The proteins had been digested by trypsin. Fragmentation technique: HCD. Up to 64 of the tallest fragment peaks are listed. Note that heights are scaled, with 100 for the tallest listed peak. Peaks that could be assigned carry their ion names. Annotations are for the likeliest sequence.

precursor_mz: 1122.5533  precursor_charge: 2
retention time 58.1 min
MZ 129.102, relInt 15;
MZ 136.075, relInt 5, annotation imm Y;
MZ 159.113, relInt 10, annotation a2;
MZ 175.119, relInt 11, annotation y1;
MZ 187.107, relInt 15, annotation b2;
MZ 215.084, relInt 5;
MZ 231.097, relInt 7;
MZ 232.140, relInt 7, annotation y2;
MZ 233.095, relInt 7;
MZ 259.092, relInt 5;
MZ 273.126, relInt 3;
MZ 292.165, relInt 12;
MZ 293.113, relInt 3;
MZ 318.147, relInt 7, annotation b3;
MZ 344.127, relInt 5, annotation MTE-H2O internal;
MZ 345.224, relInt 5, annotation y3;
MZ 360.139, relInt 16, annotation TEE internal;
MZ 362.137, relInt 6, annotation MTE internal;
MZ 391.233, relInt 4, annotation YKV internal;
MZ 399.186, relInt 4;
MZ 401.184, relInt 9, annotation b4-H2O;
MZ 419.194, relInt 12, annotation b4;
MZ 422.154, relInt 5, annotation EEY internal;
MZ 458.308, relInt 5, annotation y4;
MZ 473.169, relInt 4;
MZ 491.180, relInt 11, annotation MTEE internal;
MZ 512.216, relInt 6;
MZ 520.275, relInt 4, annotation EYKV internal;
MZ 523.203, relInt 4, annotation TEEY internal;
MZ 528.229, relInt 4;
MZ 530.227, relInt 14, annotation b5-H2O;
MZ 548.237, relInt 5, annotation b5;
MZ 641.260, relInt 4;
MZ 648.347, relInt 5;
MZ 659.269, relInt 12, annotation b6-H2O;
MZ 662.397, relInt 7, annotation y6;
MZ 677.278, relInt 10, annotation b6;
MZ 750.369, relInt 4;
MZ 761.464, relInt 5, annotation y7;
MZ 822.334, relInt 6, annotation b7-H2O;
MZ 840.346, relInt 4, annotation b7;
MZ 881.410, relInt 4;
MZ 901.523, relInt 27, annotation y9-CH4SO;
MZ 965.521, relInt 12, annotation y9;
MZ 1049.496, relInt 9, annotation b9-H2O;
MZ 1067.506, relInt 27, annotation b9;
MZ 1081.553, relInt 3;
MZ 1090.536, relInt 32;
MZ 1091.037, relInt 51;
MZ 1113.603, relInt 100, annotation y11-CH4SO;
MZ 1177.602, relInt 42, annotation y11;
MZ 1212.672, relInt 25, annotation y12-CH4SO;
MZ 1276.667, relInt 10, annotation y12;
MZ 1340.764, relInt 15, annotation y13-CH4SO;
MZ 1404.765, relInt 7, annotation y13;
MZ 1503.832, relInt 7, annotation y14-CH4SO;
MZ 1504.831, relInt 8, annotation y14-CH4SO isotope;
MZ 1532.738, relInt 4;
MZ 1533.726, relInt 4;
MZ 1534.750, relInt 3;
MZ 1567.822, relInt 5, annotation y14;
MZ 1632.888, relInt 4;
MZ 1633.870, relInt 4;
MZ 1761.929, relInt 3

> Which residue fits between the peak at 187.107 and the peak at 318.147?
Here the gap is 131.040, a match for methionine (M) with its residue mass of 131.040.

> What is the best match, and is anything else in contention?
SVMTEEYKVPDGM[Oxidation]VGFIIGR
Reliability: 0.99

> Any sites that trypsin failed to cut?
1 left uncut: after K8.

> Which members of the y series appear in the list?
y1, y2, y3, y4, y6, y7, y9, y11, y12, y13 and y14.

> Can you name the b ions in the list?
b2, b3, b4, b5, b6, b7 and b9.